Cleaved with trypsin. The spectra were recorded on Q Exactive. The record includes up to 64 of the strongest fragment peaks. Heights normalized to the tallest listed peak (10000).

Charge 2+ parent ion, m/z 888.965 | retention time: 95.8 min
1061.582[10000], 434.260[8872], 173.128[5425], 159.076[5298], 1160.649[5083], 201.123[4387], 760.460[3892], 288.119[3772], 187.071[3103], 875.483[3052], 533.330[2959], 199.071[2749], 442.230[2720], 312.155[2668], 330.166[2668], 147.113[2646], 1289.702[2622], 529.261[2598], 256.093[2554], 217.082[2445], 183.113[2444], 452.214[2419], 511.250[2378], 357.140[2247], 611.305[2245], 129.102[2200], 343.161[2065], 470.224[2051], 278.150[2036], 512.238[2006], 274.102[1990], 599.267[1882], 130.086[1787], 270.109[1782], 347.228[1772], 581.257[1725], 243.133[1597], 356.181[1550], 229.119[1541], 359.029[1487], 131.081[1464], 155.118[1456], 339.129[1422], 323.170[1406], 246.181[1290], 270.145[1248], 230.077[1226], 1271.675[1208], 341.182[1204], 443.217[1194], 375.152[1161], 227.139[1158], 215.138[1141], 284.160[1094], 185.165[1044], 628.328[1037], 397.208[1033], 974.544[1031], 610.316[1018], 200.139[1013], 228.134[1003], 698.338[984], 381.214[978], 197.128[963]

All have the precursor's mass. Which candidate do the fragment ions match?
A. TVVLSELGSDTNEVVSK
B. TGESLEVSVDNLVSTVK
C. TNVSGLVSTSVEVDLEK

Final answer: B, TGESLEVSVDNLVSTVK. Matches among the b and y ions: 2 for A, 14 for B and 1 for C.

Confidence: very strong
Fragment annotation: 129.102 y1-H2O | 130.086 y1-NH3 | 131.081 a2 | 147.113 y1 | 159.076 b2 | 173.128 internal SL-CO | 183.113 internal SL-H2O | 187.071 internal GE | 199.071 internal ES-H2O | 200.139 internal NL-CO | 201.123 internal SL | 215.138 internal LE-CO | 217.082 internal ES | 228.134 internal NL | 229.119 internal EV | 230.077 internal DN | 243.133 internal LE | 246.181 y2 | 256.093 internal GES-H2O | 270.109 b3-H2O | 274.102 internal GES | 288.119 b3 | 312.155 internal ESL-H2O | 330.166 internal ESL | 343.161 internal DNL | 347.228 y3 | 357.140 b4-H2O | 375.152 b4 | 434.260 y4 | 442.230 internal VDNL | 470.224 b5-H2O | 533.330 y5 | 599.267 b6-H2O | 698.338 b7-H2O | 760.460 y7 | 875.483 y8 | 974.544 y9 | 1061.582 y10 | 1160.649 y11 | 1271.675 y12-H2O | 1289.702 y12